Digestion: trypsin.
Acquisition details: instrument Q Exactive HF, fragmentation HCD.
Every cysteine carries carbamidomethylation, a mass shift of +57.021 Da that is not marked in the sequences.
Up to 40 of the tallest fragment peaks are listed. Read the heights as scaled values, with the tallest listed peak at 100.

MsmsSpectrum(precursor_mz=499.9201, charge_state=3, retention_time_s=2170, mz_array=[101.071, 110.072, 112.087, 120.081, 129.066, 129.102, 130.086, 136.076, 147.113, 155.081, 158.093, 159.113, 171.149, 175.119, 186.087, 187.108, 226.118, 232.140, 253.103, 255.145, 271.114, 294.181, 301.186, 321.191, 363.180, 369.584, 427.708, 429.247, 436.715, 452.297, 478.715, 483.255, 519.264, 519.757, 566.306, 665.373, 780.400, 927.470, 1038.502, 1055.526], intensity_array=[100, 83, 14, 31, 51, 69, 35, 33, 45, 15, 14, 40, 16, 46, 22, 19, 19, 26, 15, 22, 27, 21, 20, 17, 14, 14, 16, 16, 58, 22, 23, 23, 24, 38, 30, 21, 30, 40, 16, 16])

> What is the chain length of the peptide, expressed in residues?
The peptide has 14 residues.

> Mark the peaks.
mz,ion
147.113,y1 +K
301.186,y3 +GP
429.247,y4 +Q
566.306,y5 +H
665.373,y6 +V
780.400,y7 +D
927.470,y8 +F
1055.526,y9 +Q
129.066,b2 +AG
129.102,y1-H2O
130.086,y1-NH3
1038.502,y9-NH3
519.264,y9-H2O++
519.757,y9-NH3++
101.071,a2
155.081,internal-GP
158.093,internal-GQ-CO
159.113,internal-SV-CO
186.087,internal-GQ
187.108,internal-SV
110.072,immonium H
120.081,immonium F

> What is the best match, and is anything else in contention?
AGQSVQFDVHQGPK
Est. probability: 99%

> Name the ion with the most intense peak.
That's a2 at m/z 101.071, in other words the first 2 residues (AG), charge 1+, minus CO.

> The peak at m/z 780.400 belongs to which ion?
m/z 780.400 represents y7, namely the last 7 residues (DVHQGPK), charge 1+.

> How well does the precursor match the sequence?
The theoretical value, m/z 499.9197, yields a relative error of +0.9 ppm.